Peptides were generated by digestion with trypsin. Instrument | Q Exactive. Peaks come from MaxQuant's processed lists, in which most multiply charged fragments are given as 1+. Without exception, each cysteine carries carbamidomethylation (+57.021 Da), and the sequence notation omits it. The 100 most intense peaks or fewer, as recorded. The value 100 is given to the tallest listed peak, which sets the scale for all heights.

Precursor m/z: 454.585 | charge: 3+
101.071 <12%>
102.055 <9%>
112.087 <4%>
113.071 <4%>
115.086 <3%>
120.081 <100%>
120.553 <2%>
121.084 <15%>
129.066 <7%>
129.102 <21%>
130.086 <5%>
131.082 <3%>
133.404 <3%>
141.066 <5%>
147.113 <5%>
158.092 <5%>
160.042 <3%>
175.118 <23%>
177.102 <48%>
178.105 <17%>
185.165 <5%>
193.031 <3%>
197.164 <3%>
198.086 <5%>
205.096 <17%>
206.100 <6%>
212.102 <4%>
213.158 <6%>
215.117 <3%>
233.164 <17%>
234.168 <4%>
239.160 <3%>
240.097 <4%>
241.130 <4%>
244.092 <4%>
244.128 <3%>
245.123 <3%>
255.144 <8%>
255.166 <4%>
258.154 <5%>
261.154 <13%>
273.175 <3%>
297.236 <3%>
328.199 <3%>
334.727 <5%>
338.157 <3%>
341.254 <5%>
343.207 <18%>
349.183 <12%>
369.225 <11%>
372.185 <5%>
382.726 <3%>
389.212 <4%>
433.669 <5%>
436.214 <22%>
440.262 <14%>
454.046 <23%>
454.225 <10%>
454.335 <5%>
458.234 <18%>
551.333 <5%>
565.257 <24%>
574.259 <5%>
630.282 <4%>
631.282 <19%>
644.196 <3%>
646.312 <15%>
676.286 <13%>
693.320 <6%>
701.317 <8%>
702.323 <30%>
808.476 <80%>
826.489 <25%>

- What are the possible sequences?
  #1 KLVIGGTQESSSR, probability 0.99

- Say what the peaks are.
  imm. Q = 101.07, imm. E = 102.06, imm. R-NH3 = 112.09, y1-NH3 = 158.09, y1 = 175.12, y2-NH3 = 245.12, y6-H2O 2+ = 338.16, b3 = 341.25, y3 = 349.18, y4 = 436.21, y5 = 565.26, y6-NH3 = 676.29, y6 = 693.32